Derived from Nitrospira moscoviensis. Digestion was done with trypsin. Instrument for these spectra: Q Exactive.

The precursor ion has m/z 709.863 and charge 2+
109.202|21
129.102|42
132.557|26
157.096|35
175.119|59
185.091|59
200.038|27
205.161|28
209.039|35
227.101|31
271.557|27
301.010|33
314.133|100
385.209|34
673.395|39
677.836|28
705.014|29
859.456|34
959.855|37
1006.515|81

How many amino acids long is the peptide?
13 residues.

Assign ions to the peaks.
y1 +R 175.119, y6 673.395, y8 +AD 859.456, y9 +F 1006.515, b2 +SP 185.091, b3 +E 314.133, a2 157.096, PE internal 227.101

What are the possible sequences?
{"SPEVFADEAAVKR": "99%"}